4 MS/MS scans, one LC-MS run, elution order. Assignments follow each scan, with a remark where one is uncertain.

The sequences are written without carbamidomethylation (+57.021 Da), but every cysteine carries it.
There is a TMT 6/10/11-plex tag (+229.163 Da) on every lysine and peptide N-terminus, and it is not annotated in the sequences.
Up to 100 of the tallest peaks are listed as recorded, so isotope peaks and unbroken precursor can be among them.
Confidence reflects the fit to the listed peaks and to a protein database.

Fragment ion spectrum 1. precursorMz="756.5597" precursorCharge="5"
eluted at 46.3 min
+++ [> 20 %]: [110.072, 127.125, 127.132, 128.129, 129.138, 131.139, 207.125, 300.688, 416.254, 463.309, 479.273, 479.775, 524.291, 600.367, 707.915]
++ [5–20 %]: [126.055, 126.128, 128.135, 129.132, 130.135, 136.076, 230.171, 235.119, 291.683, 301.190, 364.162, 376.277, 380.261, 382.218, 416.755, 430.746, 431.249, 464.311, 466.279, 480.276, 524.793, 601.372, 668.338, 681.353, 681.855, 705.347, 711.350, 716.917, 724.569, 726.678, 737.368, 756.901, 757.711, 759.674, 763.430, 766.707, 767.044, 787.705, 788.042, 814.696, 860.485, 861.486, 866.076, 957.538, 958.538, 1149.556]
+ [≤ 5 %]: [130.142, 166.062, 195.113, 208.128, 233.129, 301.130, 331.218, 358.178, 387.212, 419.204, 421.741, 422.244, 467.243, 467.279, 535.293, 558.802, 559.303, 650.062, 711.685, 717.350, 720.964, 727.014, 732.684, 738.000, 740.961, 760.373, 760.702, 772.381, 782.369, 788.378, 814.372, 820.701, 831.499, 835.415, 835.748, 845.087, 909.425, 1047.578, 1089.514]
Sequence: EKDTDS(ph)TGSPDRDGM(ox)QPSPHEPPYHSK
Conf.: uncertain, 50%
Other possibilities: EKDTDSTGS(ph)PDRDGM(ox)QPSPHEPPYHSK [outside chance, 35%]; EKDTDST(ph)GSPDRDGM(ox)QPSPHEPPYHSK [outside chance, 10%]
Too few site-determining ions to place the modification firmly.
Marked peaks (best match): 376.277 y1+ | 463.309 y2+ | 600.367 y3+ | 300.688 y3++ | 763.430 y4+ | 382.218 y4++ | 860.485 y5+ | 430.746 y5++ | 957.538 y6+ | 479.273 y6++ | 831.499 b3+ | 416.254 b3++ | 1047.578 b5+ | 524.291 b5++ | 291.683 y3-H2O++ | 421.741 y5-H2O++ | 558.802 b6-H3PO4++ | 681.353 b9-H3PO4++ | 331.218 a1+ | 195.113 PP internal | 207.125 PH-CO internal | 235.119 PH internal | 301.130 YH internal | 358.178 PPY internal | 364.162 PHE internal | 419.204 PSPH internal | 110.072 imm H | 136.076 imm Y | 230.171 whole tag | 126.128 reporter ion | 127.125 reporter ion | 127.132 reporter ion | 128.129 reporter ion | 128.135 reporter ion | 129.132 reporter ion | 129.138 reporter ion | 130.135 reporter ion | 130.142 reporter ion | 131.139 reporter ion | 208.128 PH-CO internal isotope | 301.190 y3++ isotope | 416.755 b3++ isotope | 422.244 y5-H2O++ isotope | 431.249 y5++ isotope | 464.311 y2+ isotope | 479.775 y6++ isotope | 480.276 y6++ 2nd isotope | 524.793 b5++ isotope | 559.303 b6-H3PO4++ isotope | 601.372 y3+ isotope | 681.855 b9-H3PO4++ isotope | 861.486 y5+ isotope | 958.538 y6+ isotope

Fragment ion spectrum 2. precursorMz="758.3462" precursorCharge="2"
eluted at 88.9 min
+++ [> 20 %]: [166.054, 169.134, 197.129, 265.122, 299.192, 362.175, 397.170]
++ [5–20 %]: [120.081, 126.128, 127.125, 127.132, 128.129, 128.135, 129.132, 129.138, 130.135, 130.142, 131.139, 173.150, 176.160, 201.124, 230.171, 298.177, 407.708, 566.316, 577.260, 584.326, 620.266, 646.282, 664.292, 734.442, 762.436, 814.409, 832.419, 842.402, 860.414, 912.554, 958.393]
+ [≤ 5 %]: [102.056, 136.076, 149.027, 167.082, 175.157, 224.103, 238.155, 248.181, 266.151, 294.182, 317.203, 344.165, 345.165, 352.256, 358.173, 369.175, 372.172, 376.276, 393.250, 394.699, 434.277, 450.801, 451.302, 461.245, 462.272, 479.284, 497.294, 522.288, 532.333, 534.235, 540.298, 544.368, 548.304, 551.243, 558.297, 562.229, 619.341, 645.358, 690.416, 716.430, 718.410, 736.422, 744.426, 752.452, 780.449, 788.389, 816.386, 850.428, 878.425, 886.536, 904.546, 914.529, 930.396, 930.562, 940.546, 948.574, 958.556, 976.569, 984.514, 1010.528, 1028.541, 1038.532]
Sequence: S(ph)PTS(ph)PVPVPVM(ox)
Conf.: probable, 95%
Other possibilities: none found
Marked peaks: 166.054 y1+ | 265.122 y2+ | 362.175 y3+ | 461.245 y4+ | 558.297 y5+ | 397.170 b1+ | 958.393 b6+ | 102.056 y1-CH4SO+ | 201.124 y2-CH4SO+ | 298.177 y3-CH4SO+ | 344.165 y3-H2O+ | 690.416 y7-CH4SO+ | 497.294 b3-H3PO4+ | 577.260 b3-H2O+ | 664.292 b4-H3PO4+ | 860.414 b6-H3PO4+ | 369.175 a1+ | 930.396 a6+ | 294.182 PVP internal | 393.250 PVPV internal | 562.229 PTS(ph)PV internal | 230.171 whole tag | 126.128 reporter ion | 127.125 reporter ion | 127.132 reporter ion | 128.129 reporter ion | 128.135 reporter ion | 129.132 reporter ion | 129.138 reporter ion | 130.135 reporter ion | 130.142 reporter ion | 131.139 reporter ion

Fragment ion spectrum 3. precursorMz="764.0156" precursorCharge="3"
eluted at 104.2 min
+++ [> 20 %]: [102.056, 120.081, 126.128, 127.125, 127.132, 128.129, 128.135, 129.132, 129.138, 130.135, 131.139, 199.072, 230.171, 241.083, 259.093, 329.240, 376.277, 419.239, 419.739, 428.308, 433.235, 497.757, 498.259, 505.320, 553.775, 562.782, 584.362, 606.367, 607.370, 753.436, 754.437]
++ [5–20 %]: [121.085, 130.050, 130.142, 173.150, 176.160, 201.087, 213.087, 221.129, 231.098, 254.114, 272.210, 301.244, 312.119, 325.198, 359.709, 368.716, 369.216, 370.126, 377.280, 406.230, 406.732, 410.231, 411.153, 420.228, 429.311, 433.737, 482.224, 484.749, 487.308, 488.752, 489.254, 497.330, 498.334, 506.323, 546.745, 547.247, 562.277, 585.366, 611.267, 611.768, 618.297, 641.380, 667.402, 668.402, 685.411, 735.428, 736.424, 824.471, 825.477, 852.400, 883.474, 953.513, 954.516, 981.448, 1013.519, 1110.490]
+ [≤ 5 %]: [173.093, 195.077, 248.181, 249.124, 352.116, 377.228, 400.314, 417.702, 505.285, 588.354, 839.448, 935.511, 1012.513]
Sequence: VVS(ph)STS(ph)EEEEAFTEK
Conf.: favoured, 70%
Other possibilities: VVSS(ph)TS(ph)EEEEAFTEK [outside chance, 15%]; VVSST(ph)S(ph)EEEEAFTEK [outside chance, 5%]
Too few site-determining ions to place the modification firmly.
Marked peaks (best match): 376.277 y1+ | 505.320 y2+ | 606.367 y3+ | 753.436 y4+ | 824.471 y5+ | 953.513 y6+ | 329.240 b1+ | 428.308 b2+ | 487.308 y2-H2O+ | 588.354 y3-H2O+ | 735.428 y4-H2O+ | 935.511 y6-H2O+ | 497.330 b3-H3PO4+ | 584.362 b4-H3PO4+ | 685.411 b5-H3PO4+ | 981.448 b7-H3PO4+ | 1110.490 b8-H3PO4+ | 301.244 a1+ | 400.314 a2+ | 173.093 EA-CO internal | 201.087 EA internal | 213.087 TE-H2O internal | 221.129 FT-CO internal | 231.098 TE internal | 241.083 EE-H2O internal | 249.124 FT internal | 259.093 EE internal | 102.056 imm E | 120.081 imm F | 230.171 whole tag | 126.128 reporter ion | 127.125 reporter ion | 127.132 reporter ion | 128.129 reporter ion | 128.135 reporter ion | 129.132 reporter ion | 129.138 reporter ion | 130.135 reporter ion | 130.142 reporter ion | 131.139 reporter ion | 121.085 imm F isotope | 377.280 y1+ isotope | 429.311 b2+ isotope | 498.334 b3-H3PO4+ isotope | 506.323 y2+ isotope | 585.366 b4-H3PO4+ isotope | 607.370 y3+ isotope | 825.477 y5+ isotope | 954.516 y6+ isotope

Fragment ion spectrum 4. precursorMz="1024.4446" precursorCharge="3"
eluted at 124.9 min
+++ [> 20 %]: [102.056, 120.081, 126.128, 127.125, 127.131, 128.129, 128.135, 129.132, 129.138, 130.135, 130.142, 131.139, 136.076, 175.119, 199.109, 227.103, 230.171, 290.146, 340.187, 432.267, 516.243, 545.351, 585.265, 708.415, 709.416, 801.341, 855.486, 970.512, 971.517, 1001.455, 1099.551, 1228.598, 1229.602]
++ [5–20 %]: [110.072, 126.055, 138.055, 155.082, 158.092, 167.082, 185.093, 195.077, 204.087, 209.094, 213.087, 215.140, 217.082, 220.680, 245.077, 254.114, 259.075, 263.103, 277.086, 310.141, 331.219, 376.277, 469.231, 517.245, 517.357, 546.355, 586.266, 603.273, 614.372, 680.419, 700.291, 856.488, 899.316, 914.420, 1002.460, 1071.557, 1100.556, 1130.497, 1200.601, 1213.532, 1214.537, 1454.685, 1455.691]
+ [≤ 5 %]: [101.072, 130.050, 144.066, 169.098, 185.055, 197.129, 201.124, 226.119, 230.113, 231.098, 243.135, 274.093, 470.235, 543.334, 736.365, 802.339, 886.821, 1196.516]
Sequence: TTLYFDEEPELEM(ox)ESLTDS(ph)PEDR
Conf.: secure, 98%
Other possibilities: none found
Marked peaks: 175.119 y1+ | 290.146 y2+ | 516.243 y4+ | 899.316 y7+ | 331.219 b1+ | 432.267 b2+ | 545.351 b3+ | 708.415 b4+ | 855.486 b5+ | 970.512 b6+ | 1099.551 b7+ | 1228.598 b8+ | 1454.685 b10+ | 158.092 y1-NH3+ | 585.265 y5-H3PO4+ | 700.291 y6-H3PO4+ | 801.341 y7-H3PO4+ | 914.420 y8-H3PO4+ | 1001.455 y9-H3PO4+ | 1130.497 y10-H3PO4+ | 517.357 a3+ | 680.419 a4+ | 1071.557 a7+ | 1200.601 a8+ | 197.129 TL-H2O internal | 199.109 EP-CO internal | 201.124 SL internal | 209.094 EP-H2O internal | 215.140 TL internal | 217.082 ES internal | 227.103 EP internal | 243.135 EL internal | 245.077 DE internal | 259.075 EM(ox)-H2O internal | 263.103 FD internal | 277.086 EM(ox) internal | 340.187 PEL internal | 469.231 EPEL internal | 102.056 imm E | 120.081 imm F | 136.076 imm Y | 230.171 whole tag | 126.128 reporter ion | 127.125 reporter ion | 127.131 reporter ion | 128.129 reporter ion | 128.135 reporter ion | 129.132 reporter ion | 129.138 reporter ion | 130.135 reporter ion | 130.142 reporter ion | 131.139 reporter ion | 517.245 y4+ isotope | 546.355 b3+ isotope | 586.266 y5-H3PO4+ isotope | 709.416 b4+ isotope | 802.339 y7-H3PO4+ isotope | 856.488 b5+ isotope | 971.517 b6+ isotope | 1002.460 y9-H3PO4+ isotope | 1100.556 b7+ isotope | 1229.602 b8+ isotope | 1455.691 b10+ isotope

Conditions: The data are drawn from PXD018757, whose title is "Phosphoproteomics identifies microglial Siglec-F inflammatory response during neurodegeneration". The specimen is from Mus musculus. Recorded for this sample: method: TMT labelled, phosphopeptide enrichment, LC-MS/MS. Proteins were cut into peptides with trypsin. Peptide fragmentation: HCD.